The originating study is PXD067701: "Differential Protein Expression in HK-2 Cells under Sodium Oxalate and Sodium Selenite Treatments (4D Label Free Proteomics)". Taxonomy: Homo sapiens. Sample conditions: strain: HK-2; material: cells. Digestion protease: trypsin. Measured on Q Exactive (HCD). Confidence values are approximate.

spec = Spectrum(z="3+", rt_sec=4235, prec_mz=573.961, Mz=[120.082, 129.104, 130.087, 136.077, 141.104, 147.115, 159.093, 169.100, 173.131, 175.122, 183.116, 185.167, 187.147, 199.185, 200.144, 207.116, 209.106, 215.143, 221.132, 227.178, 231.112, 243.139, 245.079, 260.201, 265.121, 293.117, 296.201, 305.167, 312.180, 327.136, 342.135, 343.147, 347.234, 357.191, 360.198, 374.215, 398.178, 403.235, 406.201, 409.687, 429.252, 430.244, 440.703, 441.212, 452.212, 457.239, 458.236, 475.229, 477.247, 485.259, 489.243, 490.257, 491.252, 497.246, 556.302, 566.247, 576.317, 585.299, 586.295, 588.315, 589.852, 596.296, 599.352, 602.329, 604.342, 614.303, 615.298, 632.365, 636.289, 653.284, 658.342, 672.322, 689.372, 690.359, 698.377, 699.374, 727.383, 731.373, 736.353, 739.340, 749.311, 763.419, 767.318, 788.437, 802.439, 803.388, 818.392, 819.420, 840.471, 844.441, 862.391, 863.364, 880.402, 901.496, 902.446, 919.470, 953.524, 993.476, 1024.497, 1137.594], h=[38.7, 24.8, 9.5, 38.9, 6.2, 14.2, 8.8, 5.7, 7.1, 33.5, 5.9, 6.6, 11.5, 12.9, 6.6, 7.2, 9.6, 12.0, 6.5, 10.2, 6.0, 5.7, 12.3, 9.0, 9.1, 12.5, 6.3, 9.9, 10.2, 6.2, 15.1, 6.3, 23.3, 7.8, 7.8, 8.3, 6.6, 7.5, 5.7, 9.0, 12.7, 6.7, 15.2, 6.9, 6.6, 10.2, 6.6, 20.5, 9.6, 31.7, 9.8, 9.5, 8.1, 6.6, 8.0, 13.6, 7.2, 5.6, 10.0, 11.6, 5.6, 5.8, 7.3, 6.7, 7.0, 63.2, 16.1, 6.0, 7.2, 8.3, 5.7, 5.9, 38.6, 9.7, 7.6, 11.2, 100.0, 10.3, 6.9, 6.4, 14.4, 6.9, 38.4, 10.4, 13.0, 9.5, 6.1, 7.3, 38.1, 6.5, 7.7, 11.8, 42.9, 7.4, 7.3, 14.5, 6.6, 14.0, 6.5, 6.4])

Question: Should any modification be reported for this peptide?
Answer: No, there is none to report.

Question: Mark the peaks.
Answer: y1 175.122 | y3 485.259 | y4 614.303 | y5 727.383 | y6 840.471 | b2 209.106 | b5 566.247 | b6 653.284 | b6 2+ 327.136 | b7 767.318 | b8 880.402 | b8 2+ 440.703 | b9 993.476 | b9 2+ 497.246 | y2-NH3 305.167 | y4-H2O 596.296 | y9-NH3 1137.594 | y11-NH3 2+ 690.359 | b7-H2O 749.311 | b8-H2O 862.391 | b8-NH3 863.364 | internal LL-CO 199.185 | internal IE-CO 215.143 | internal LL 227.178 | internal IE 243.139 | internal EY-CO 265.121 | internal EY 293.117 | internal IEY 406.201 | F immonium 120.082 | Y immonium 136.077

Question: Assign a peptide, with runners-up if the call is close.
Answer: AHDQNSNLLIEYFR
P(correct): 99%
Close rivals: none close

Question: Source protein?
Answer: Protein-glutamine gamma-glutamyltransferase 2 (TGM2, P21980), residues 304 to 317.

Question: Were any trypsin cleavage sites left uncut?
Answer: The peptide contains none.